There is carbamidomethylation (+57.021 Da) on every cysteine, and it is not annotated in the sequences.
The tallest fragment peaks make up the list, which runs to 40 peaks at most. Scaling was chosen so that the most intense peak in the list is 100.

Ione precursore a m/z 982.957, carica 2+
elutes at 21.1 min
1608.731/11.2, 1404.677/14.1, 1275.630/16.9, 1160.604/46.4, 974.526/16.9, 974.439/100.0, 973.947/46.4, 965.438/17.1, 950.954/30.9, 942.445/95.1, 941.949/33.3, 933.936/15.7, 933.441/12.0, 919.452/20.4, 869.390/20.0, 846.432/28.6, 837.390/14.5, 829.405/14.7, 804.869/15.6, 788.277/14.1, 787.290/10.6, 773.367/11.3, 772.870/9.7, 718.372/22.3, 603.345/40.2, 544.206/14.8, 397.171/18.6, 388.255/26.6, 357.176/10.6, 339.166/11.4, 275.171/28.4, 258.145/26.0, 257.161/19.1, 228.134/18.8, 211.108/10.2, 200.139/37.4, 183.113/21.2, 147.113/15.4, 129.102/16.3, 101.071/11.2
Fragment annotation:
101.071  a1
129.102  y1-H2O
147.113  y1
200.139  a2
211.108  b2-NH3
228.134  b2
257.161  y2-H2O
258.145  y2-NH3
275.171  y2
339.166  b3-H2O
357.176  b3
388.255  y3
397.171  b4-NH3
544.206  b5-NH3
603.345  y5
718.372  y6
772.870  y13-CH4SO 2+
773.367  y13-CH4SO 2+ M+1
787.290  b7-H2O
788.277  b7-NH3
804.869  y13 2+
829.405  y7-NH3
837.390  y14-CH4SO 2+
846.432  y7
869.390  y14 2+
950.954  p-CH4SO 2+
973.947  p-H2O 2+
974.439  p-NH3 2+
974.526  y8
1160.604  y9
1275.630  y10
1404.677  y11
1608.731  y13
Rank 1: QVEGM[Oxidation]EDWKQDSQLQK (0.99)
PTMs: oxidation on M5
Monoisotopic mass: 1963.8946 Da
Cleavages seen: 12 of 15
Taxon: Homo sapiens
Observed mass: 1963.899 Da

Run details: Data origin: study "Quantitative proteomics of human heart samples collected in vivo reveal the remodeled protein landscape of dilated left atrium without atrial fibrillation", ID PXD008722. The sample comes from Homo sapiens. Conditions of this sample: material: right atrium biopsy; clinical group: mitral valve regurgitation; fraction: 7. For digestion, trypsin was used. Fragmentation was carried out by HCD, with Q Exactive as the instrument.